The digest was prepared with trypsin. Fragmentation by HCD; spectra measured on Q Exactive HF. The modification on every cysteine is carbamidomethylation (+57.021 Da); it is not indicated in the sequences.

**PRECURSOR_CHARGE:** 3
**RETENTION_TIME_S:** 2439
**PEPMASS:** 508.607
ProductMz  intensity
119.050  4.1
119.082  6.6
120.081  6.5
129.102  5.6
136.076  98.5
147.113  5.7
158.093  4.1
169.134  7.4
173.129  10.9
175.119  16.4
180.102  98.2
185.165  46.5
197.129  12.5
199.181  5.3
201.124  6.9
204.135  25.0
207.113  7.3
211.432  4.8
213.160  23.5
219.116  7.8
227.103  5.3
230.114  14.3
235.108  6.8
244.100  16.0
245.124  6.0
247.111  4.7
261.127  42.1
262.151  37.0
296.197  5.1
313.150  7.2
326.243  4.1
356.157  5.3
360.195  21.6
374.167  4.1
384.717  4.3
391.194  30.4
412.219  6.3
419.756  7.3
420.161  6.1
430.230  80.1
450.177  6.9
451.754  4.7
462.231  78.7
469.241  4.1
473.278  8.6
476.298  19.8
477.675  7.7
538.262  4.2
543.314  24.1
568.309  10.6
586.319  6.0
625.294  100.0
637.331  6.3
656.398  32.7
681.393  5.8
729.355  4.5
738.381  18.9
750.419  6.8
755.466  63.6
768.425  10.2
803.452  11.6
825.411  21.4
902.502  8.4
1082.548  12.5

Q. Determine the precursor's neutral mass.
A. 1522.799 Da [(m/z − 1.00728) × 3].

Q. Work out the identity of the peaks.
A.
m/z 175.119: y1
m/z 262.151: y2
m/z 391.194: y3
m/z 462.231: y4
m/z 625.294: y5
m/z 313.150: y5²⁺
m/z 738.381: y6
m/z 825.411: y7
m/z 1082.548: y10
m/z 213.160: b2
m/z 586.319: b6
m/z 158.093: y1-NH3
m/z 245.124: y2-NH3
m/z 374.167: y3-NH3
m/z 296.197: b3-H2O
m/z 568.309: b6-H2O
m/z 681.393: b7-H2O
m/z 768.425: b8-H2O
m/z 185.165: a2
m/z 173.129: internal-VT-CO
m/z 201.124: internal-VT
m/z 207.113: internal-YA-CO
m/z 230.114: internal-TQ
m/z 235.108: internal-YA
m/z 136.076: imm Y

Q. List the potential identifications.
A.
1. LVTQGSLSLYAESR (confidence 99%)

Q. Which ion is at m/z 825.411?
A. Ion: y7. m/z: 825.411. Corresponds to the last 7 residues (SLYAESR), charge 1+.